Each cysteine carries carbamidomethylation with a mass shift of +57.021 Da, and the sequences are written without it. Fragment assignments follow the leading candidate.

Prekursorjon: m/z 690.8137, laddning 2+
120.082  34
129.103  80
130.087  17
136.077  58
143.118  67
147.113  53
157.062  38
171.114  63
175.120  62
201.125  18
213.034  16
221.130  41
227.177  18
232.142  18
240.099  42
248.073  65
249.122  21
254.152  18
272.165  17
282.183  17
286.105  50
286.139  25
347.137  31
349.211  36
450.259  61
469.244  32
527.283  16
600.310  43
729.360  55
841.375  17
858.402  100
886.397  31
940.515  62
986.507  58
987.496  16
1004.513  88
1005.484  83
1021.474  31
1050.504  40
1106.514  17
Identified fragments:
y9: 1004.513
y1-H2O: 129.103
b2: 248.073
y9-CH4SO: 940.515
y9-H2O: 986.507
y1: 147.113
y1-NH3: 130.087
y9-NH3: 987.496
Leading candidate: SCEPSQVM[Oxidation]ALDK
Probability correct: 0.90
Mass error: +4.9 ppm; Explained intensity: 27%; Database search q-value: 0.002; Observed mass: 1379.613 Da; Order not fixed by the main ion series: S1-C2, P4-D11

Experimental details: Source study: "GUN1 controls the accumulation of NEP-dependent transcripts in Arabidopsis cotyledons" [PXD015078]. Organism: Arabidopsis thaliana. The sample: strain: Col-0; genotype: wild type; material: seedlings (cotyledons); treatment: none (no lincomycin); time: 6 days after sowing; extract: soluble protein fraction. Protease: trypsin. MS/MS acquired on Q Exactive.